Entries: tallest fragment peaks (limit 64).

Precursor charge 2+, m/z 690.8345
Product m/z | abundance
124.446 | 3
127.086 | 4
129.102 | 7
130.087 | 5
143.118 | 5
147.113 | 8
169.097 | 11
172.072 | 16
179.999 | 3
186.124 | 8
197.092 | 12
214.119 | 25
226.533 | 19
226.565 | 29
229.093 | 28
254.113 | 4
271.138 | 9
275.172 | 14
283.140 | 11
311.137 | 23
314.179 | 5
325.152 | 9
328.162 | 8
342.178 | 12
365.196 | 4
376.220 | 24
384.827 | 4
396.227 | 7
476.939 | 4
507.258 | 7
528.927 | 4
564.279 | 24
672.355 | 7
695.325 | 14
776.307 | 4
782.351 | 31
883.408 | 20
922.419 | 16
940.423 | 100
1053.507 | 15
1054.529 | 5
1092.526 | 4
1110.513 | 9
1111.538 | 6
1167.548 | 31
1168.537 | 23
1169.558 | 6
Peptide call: VNGGLGTSMGMTGAK (very strong)
Molecular formula: C55H97N17O20S2
Monoisotopic mass: 1379.6537 Da
Precursor mass error: +0.5 ppm
Share of listed intensity explained: 73%
Cleavages seen: 12 of 14
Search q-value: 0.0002
Neutral mass: 1379.654 Da
Stretches of unproven order: V1-N2, G13-A14
Matched peaks:
129.102: y1-H2O
130.087: y1-NH3
147.113: y1
172.072: internal NG
186.124: a2
197.092: b2-NH3
214.119: b2
229.093: internal NGG
254.113: b3-NH3
271.138: b3
275.172: y3
311.137: b4-NH3
328.162: b4
342.178: internal NGGL
376.220: y4
507.258: y5
564.279: y6
695.325: y7
782.351: y8
883.408: y9
922.419: y10-H2O
940.423: y10
1053.507: y11
1092.526: y12-H2O
1110.513: y12
1167.548: y13

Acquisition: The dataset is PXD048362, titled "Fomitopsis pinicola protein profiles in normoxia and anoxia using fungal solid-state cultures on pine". The origin of the sample is Fomitopsis pinicola. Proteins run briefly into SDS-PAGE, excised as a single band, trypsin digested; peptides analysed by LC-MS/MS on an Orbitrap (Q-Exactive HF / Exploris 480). Proteolysis: trypsin. The instrument in this experiment was Orbitrap Exploris 480.